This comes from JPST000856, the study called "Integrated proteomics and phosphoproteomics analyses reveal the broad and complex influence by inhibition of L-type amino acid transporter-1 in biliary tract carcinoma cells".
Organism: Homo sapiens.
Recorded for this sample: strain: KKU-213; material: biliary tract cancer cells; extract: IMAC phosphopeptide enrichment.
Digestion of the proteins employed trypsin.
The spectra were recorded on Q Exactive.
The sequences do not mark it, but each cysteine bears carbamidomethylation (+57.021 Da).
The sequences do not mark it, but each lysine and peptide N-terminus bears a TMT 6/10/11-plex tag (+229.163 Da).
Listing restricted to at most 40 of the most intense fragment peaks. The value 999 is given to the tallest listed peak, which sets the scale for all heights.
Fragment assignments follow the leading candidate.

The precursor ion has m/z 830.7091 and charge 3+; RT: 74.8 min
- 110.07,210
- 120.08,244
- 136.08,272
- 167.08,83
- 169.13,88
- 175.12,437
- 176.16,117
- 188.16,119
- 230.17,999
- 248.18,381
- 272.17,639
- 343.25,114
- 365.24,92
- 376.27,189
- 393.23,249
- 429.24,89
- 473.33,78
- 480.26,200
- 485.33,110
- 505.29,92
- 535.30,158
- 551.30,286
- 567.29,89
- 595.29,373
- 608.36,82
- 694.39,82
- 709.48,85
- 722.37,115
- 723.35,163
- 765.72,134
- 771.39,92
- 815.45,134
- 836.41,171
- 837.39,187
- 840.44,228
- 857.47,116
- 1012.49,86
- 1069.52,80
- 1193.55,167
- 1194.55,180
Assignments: 230.17 whole tag; 272.17 y2; 175.12 y1; 136.08 immonium Y; 393.23 b1; 480.26 b2; 1194.55 b8 isotope; 836.41 b5; 1193.55 b8; 535.30 y5-H3PO4; 722.37 b4; 365.24 a1
Possible identities:
- YSNQNLEDLMPS[Phospho]RPPS[Phospho]PR (prob. 90%)
Mods: phosphorylation on S12 and phosphorylation on S16; Molecular formula: C97[13C]4H163N28[15N]O38P2S; Calculated monoisotopic mass: 2489.1014 Da; Bonds covered: 7 of 17; From protein: Protocadherin Fat 2 (FAT2, Q9NYQ8); Taxon: Homo sapiens; Precursor neutral mass: 2489.105 Da